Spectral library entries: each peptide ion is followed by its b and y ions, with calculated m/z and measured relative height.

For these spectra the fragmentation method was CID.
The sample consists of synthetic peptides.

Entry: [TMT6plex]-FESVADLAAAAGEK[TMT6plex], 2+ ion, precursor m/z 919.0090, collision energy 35
[376.276, 240] (y1)
[377.239, 160] (b1)
[505.318, 70] (y2)
[506.281, 340] (b2)
[562.340, 380] (y3)
[593.313, 350] (b3)
[633.377, 340] (y4)
[692.382, 270] (b4)
[704.414, 370] (y5)
[763.419, 240] (b5)
[775.451, 450] (y6)
[846.488, 400] (y7)
[878.446, 1000] (b6)
[959.572, 930] (y8)
[991.530, 420] (b7)
[1062.567, 470] (b8)
[1074.599, 290] (y9)
[1133.604, 380] (b9)
[1145.636, 480] (y10)
[1204.641, 270] (b10)
[1244.705, 120] (y11)
[1275.678, 180] (b11)
[1331.737, 250] (y12)
[1332.700, 160] (b12)
[1460.779, 120] (y13)
[1461.742, 170] (b13)

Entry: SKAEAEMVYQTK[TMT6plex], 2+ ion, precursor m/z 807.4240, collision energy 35
[374.171, 20] (b7++)
[376.276, 640] (y1)
[416.214, 50] (b4)
[477.323, 50] (y2)
[487.251, 70] (b5)
[505.237, 330] (b9++)
[564.302, 80] (y7++)
[569.266, 20] (b10++)
[599.821, 50] (y8++)
[605.382, 130] (y3)
[616.294, 30] (b6)
[619.790, 130] (b11++)
[664.342, 10] (y9++)
[699.860, 20] (y10++)
[747.334, 60] (b7)
[763.908, 140] (y11++)
[768.445, 1000] (y4)
[846.403, 20] (b8)
[867.514, 140] (y5)
[1009.466, 140] (b9)
[1127.597, 70] (y7)
[1137.525, 20] (b10)
[1198.634, 20] (y8)
[1238.572, 290] (b11)

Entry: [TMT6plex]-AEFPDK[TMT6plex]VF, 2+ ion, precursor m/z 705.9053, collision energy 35
[301.207, 120] (b1)
[430.250, 410] (b2)
[573.832, 490] (b6++)
[577.318, 320] (b3)
[622.413, 870] (y3)
[623.366, 1000] (b7++)
[674.371, 230] (b4)
[737.440, 40] (y4)
[789.398, 840] (b5)
[834.492, 410] (y5)
[981.561, 290] (y6)
[1110.603, 90] (y7)

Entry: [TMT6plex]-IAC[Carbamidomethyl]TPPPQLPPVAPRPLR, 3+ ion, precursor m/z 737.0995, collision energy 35
[288.203, 10] (y2)
[319.708, 30] (y5++)
[343.254, 170] (b1)
[355.227, 30] (y6++)
[385.256, 80] (y3)
[404.761, 10] (y7++)
[414.291, 160] (b2)
[453.288, 100] (y8++)
[501.814, 630] (y9++)
[541.357, 10] (y4)
[558.356, 160] (y10++)
[574.322, 240] (b3)
[622.385, 30] (y11++)
[638.410, 90] (y5)
[670.912, 60] (y12++)
[675.370, 1000] (b4)
[709.447, 80] (y6)
[719.438, 140] (y13++)
[767.964, 740] (y14++)
[772.422, 40] (b5)
[808.515, 30] (y7)
[818.488, 150] (y15++)
[869.475, 20] (b6)
[898.504, 260] (y16++)
[905.568, 210] (y8)
[913.021, 170] (b15++)
[934.022, 900] (y17++)
[961.548, 60] (b16++)
[966.528, 10] (b7)
[1002.621, 670] (y9)
[1018.090, 190] (b17++)
[1094.587, 180] (b8)
[1115.705, 60] (y10)
[1207.671, 250] (b9)
[1243.763, 10] (y11)
[1340.816, 50] (y12)
[1437.869, 10] (y13)

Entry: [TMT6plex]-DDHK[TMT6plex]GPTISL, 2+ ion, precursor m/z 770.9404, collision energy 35
[345.197, 260] (b1)
[460.224, 1000] (b2)
[506.285, 190] (b5++)
[530.318, 40] (y5)
[541.332, 30] (y8++)
[554.811, 40] (b6++)
[587.340, 70] (y6)
[597.283, 160] (b3)
[598.845, 90] (y9++)
[605.335, 250] (b7++)
[661.877, 450] (b8++)
[705.393, 330] (b9++)
[944.598, 220] (y7)
[954.541, 150] (b4)
[1011.562, 80] (b5)
[1081.657, 810] (y8)
[1196.684, 160] (y9)

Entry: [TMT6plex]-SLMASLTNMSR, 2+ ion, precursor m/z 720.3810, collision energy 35
[262.151, 30] (y2)
[317.202, 570] (b1)
[361.187, 10] (y6++)
[393.191, 70] (y3)
[430.286, 760] (b2)
[507.234, 130] (y4)
[561.327, 960] (b3)
[562.284, 190] (y10++)
[608.282, 250] (y5)
[632.364, 960] (b4)
[719.396, 40] (b5)
[721.366, 30] (y6)
[808.398, 660] (y7)
[832.480, 410] (b6)
[879.435, 1000] (y8)
[933.528, 400] (b7)
[1010.476, 950] (y9)
[1047.571, 370] (b8)
[1123.560, 610] (y10)
[1178.611, 210] (b9)
[1265.643, 280] (b10)

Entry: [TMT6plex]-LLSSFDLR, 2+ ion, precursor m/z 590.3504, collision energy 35
[175.119, 20] (y1)
[288.203, 740] (y2)
[343.254, 30] (b1)
[456.338, 30] (b2)
[543.370, 10] (b3)
[630.402, 10] (b4)
[724.362, 20] (y6)
[777.471, 10] (b5)
[837.446, 30] (y7)
[892.498, 1000] (b6)
[1005.582, 20] (b7)

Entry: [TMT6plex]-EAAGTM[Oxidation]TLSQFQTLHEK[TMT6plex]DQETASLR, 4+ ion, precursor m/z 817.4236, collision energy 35
[359.213, 120] (b1)
[430.250, 80] (b2)
[446.272, 80] (y4)
[501.287, 200] (b3)
[514.941, 80] (y11+++)
[547.320, 40] (y5)
[552.635, 80] (y12+++)
[558.308, 80] (b4)
[586.318, 80] (y13+++)
[629.004, 80] (y14+++)
[638.857, 160] (y9++)
[659.356, 200] (b5)
[676.362, 80] (y6)
[678.027, 160] (y15+++)
[703.378, 240] (y10++)
[720.713, 80] (y16+++)
[749.724, 280] (y17+++)
[771.907, 360] (y11++)
[783.416, 160] (b17+++)
[787.418, 240] (y18+++)
[804.421, 320] (y7)
[806.392, 160] (b6)
[828.449, 160] (y12++)
[864.444, 80] (b19+++)
[870.113, 80] (y20+++)
[878.973, 520] (y13++)
[907.439, 240] (b7)
[919.448, 80] (y8)
[931.469, 40] (b15++)
[943.003, 520] (y14++)
[964.820, 80] (b22+++)
[993.831, 80] (b23+++)
[995.991, 40] (b16++)
[1016.537, 640] (y15++)
[1020.523, 160] (b8)
[1031.525, 120] (b24+++)
[1080.566, 280] (y16++)
[1107.555, 120] (b9)
[1124.082, 1000] (y17++)
[1180.624, 80] (y18++)
[1231.148, 120] (y19++)
[1232.133, 40] (b18++)
[1235.614, 80] (b10)

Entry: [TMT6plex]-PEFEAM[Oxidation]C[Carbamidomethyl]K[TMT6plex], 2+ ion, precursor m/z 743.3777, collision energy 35
[376.276, 447] (y1)
[377.693, 53] (y4++)
[456.266, 1000] (b2)
[536.306, 395] (y2)
[603.334, 474] (b3)
[683.342, 263] (y3)
[732.377, 763] (b4)
[754.379, 368] (y4)
[803.414, 447] (b5)
[883.422, 290] (y5)
[950.449, 184] (b6)
[1030.490, 631] (y6)
[1110.480, 158] (b7)
[1159.532, 79] (y7)

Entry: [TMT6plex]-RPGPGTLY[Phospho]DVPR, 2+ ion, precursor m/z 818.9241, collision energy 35
[272.172, 120] (y2)
[371.240, 750] (y3)
[386.271, 530] (b1)
[454.779, 10] (b7++)
[483.324, 20] (b2)
[486.267, 30] (y4)
[540.346, 80] (b3)
[576.294, 30] (b8++)
[626.292, 10] (y11++)
[633.808, 100] (b9++)
[637.398, 20] (b4)
[683.342, 80] (b10++)
[694.420, 30] (b5)
[729.297, 70] (y5)
[731.868, 80] (b11++)
[795.467, 50] (b6)
[842.381, 30] (y6)
[908.552, 30] (b7)
[943.428, 40] (y7)
[1000.450, 20] (y8)
[1097.503, 120] (y9)
[1151.581, 30] (b8)
[1154.524, 130] (y10)
[1251.577, 780] (y11)
[1266.608, 1000] (b9)
[1365.677, 200] (b10)
[1462.729, 60] (b11)

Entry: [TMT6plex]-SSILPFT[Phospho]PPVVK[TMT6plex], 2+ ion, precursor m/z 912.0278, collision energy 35
[376.276, 80] (y1)
[404.234, 30] (b2)
[475.344, 30] (y2)
[517.318, 70] (b3)
[574.413, 20] (y3)
[597.330, 20] (y8++)
[630.402, 250] (b4)
[671.465, 30] (y4)
[710.414, 20] (y10++)
[727.455, 10] (b5)
[768.518, 1000] (y5)
[874.524, 40] (b6)
[1096.600, 50] (y7)
[1193.653, 90] (y8)
[1306.737, 20] (y9)
[1447.780, 30] (b11)

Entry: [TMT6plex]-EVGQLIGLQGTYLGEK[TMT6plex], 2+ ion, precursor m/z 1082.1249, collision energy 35
[359.213, 80] (b1)
[376.276, 110] (y1)
[458.281, 90] (b2)
[505.318, 30] (y2)
[515.303, 70] (b3)
[562.340, 220] (y3)
[562.811, 10] (y8++)
[643.361, 410] (b4)
[675.424, 170] (y4)
[756.445, 620] (b5)
[838.487, 170] (y5)
[869.529, 620] (b6)
[926.551, 300] (b7)
[939.535, 90] (y6)
[996.556, 490] (y7)
[1039.635, 300] (b8)
[1124.615, 260] (y8)
[1167.693, 270] (b9)
[1224.715, 40] (b10)
[1237.699, 140] (y9)
[1294.720, 1000] (y10)
[1325.763, 80] (b11)
[1407.804, 360] (y11)
[1488.826, 70] (b12)
[1520.889, 130] (y12)
[1601.910, 120] (b13)
[1648.947, 20] (y13)
[1658.932, 40] (b14)
[1705.969, 150] (y14)
[1787.974, 120] (b15)
[1805.037, 90] (y15)

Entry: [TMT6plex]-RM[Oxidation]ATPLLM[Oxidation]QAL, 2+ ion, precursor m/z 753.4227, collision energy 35
[386.271, 31] (b1)
[458.268, 31] (b6++)
[478.233, 62] (y4)
[514.810, 62] (b7++)
[588.328, 250] (b8++)
[591.317, 31] (y5)
[604.344, 31] (b3)
[652.357, 469] (b9++)
[687.875, 1000] (b10++)
[705.392, 188] (b4)
[801.454, 188] (y7)
[802.444, 94] (b5)
[902.502, 31] (y8)
[915.528, 94] (b6)
[1028.612, 188] (b7)
[1175.648, 62] (b8)